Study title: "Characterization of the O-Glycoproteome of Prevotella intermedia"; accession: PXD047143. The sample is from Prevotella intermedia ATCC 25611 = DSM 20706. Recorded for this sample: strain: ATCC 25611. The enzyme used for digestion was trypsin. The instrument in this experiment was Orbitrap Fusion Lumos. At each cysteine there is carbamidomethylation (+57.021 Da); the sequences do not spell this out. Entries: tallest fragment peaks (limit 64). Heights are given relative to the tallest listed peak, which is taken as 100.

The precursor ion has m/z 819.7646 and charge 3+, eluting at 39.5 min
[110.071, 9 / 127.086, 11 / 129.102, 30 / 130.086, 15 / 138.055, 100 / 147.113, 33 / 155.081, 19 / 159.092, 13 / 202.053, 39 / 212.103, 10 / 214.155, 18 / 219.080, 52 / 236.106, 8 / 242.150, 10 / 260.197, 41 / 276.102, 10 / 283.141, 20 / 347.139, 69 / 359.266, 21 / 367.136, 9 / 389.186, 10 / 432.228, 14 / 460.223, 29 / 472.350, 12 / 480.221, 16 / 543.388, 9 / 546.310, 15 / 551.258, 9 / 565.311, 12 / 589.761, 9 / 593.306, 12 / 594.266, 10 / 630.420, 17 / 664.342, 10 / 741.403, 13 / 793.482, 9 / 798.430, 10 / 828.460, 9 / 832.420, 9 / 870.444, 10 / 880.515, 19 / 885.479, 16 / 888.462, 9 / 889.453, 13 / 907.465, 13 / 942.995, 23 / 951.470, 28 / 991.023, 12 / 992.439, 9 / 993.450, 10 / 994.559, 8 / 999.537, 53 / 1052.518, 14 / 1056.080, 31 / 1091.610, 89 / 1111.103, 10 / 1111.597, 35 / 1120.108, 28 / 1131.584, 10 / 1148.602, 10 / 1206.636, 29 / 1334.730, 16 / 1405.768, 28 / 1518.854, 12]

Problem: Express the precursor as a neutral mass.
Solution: Multiplying (m/z − 1.00728) by 3 gives a neutral mass of 2456.272 Da.

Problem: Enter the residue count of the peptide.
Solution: Residues: 22.

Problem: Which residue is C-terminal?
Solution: That is lysine (K).

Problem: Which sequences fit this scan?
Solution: AM[Oxidation]QIIDNHLAKDPNSYSALVLK
Match confidence: firm

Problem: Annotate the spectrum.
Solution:
110.071  Imm-H
129.102  y_1-18
130.086  y_1-17
147.113  y_1
155.081  b_2-64
212.103  int. PN
214.155  int. QI-28
219.080  b_2
242.150  int. QI
260.197  y_2
276.102  int. M[Oxidation]Q
283.141  b_3-64
347.139  b_3
359.266  y_3
367.136  int. DNH
389.186  int. M[Oxidation]QI
432.228  a_4
460.223  b_4
472.350  y_4
480.221  int. IDNH
543.388  y_5
546.310  y_10^2
630.420  y_6
793.482  y_7
798.430  p-64^3
828.460  y_15^2
880.515  y_8
885.479  y_16^2
942.995  y_17^2
991.023  y_18-17^2
994.559  y_9
999.537  y_18^2
1052.518  b_9
1056.080  y_19^2
1091.610  y_10
1111.103  y_20-18^2
1111.597  y_20-17^2
1120.108  y_20^2
1206.636  y_11
1334.730  y_12
1405.768  y_13
1518.854  y_14

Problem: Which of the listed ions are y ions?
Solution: y1, y2, y3, y4, y5, y6, y7, y8, y9, y10, y11, y12, y13, y14, y15, y16, y17, y18, y19 and y20.